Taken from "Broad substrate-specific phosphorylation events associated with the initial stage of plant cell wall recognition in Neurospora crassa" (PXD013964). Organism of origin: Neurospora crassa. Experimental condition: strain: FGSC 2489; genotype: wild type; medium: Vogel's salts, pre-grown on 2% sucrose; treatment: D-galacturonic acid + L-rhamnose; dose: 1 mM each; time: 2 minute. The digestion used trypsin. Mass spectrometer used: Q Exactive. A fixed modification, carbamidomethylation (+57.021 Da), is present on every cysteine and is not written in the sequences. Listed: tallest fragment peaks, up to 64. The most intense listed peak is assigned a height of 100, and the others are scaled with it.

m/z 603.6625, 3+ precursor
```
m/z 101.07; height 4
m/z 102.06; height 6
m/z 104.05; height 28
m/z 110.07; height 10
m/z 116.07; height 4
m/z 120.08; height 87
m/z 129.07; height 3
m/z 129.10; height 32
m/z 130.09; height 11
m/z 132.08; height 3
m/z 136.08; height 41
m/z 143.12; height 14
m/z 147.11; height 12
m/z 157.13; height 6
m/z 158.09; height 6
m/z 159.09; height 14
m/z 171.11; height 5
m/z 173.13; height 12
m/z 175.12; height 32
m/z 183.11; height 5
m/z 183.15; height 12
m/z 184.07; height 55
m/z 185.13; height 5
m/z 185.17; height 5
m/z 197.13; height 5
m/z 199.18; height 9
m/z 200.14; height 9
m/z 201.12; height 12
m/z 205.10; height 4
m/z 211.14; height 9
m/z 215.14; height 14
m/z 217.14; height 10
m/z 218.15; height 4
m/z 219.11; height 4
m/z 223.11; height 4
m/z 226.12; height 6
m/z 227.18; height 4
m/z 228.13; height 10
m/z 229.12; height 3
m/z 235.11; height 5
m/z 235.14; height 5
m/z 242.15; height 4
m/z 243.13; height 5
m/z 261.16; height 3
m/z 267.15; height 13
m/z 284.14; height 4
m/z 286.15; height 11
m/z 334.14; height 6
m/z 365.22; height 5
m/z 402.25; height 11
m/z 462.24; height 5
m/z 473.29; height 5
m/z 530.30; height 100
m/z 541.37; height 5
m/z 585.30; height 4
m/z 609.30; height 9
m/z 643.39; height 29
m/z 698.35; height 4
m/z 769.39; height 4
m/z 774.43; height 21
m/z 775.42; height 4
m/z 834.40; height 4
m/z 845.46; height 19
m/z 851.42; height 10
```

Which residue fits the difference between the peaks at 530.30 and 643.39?
The distance between the peaks is 113.09, which fits the residue mass of leucine or isoleucine (L/I), 113.08.

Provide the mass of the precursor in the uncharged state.
1807.966 Da, where the mass equals 3 times (m/z − 1.00728).

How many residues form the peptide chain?
The peptide has 16 residues.

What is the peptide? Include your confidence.
FFSNLIEIAMLGAVQR
Match probability: 0.99

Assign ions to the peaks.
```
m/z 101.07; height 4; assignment imm. Q
m/z 102.06; height 6; assignment imm. E
m/z 104.05; height 28; assignment imm. M
m/z 110.07; height 10; assignment ?
m/z 116.07; height 4; assignment ?
m/z 120.08; height 87; assignment imm. F
m/z 129.07; height 3; assignment internal-GA
m/z 129.10; height 32; assignment ?
m/z 130.09; height 11; assignment ?
m/z 132.08; height 3; assignment ?
m/z 136.08; height 41; assignment ?
m/z 143.12; height 14; assignment internal-LG-CO
m/z 147.11; height 12; assignment ?
m/z 157.13; height 6; assignment internal-IA-CO
m/z 158.09; height 6; assignment y1-NH3+
m/z 159.09; height 14; assignment ?
m/z 171.11; height 5; assignment internal-LG
m/z 173.13; height 12; assignment ?
m/z 175.12; height 32; assignment y1+
m/z 183.11; height 5; assignment ?
m/z 183.15; height 12; assignment ?
m/z 184.07; height 55; assignment ?
m/z 185.13; height 5; assignment internal-IA
m/z 185.17; height 5; assignment ?
m/z 197.13; height 5; assignment ?
m/z 199.18; height 9; assignment internal-LI-CO
m/z 200.14; height 9; assignment internal-NL-CO
m/z 201.12; height 12; assignment ?
m/z 205.10; height 4; assignment ?
m/z 211.14; height 9; assignment ?
m/z 215.14; height 14; assignment internal-IE-CO
m/z 217.14; height 10; assignment ?
m/z 218.15; height 4; assignment ?
m/z 219.11; height 4; assignment ?
m/z 223.11; height 4; assignment ?
m/z 226.12; height 6; assignment ?
m/z 227.18; height 4; assignment internal-LI
m/z 228.13; height 10; assignment internal-NL
m/z 229.12; height 3; assignment ?
m/z 235.11; height 5; assignment internal-FS
m/z 235.14; height 5; assignment ?
m/z 242.15; height 4; assignment internal-LGA
m/z 243.13; height 5; assignment internal-IE
m/z 261.16; height 3; assignment ?
m/z 267.15; height 13; assignment a2+
m/z 284.14; height 4; assignment ?
m/z 286.15; height 11; assignment y2-NH3+
m/z 334.14; height 6; assignment ?
m/z 365.22; height 5; assignment ?
m/z 402.25; height 11; assignment y3+
m/z 462.24; height 5; assignment internal-FSNL
m/z 473.29; height 5; assignment y4+
m/z 530.30; height 100; assignment y5+
m/z 541.37; height 5; assignment ?
m/z 585.30; height 4; assignment ?
m/z 609.30; height 9; assignment b5+
m/z 643.39; height 29; assignment y6+
m/z 698.35; height 4; assignment ?
m/z 769.39; height 4; assignment ?
m/z 774.43; height 21; assignment y7+
m/z 775.42; height 4; assignment ?
m/z 834.40; height 4; assignment b7-NH3+
m/z 845.46; height 19; assignment y8+
m/z 851.42; height 10; assignment b7+
```

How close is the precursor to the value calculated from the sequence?
The computed m/z is 603.6624; the error is therefore +0.1 ppm.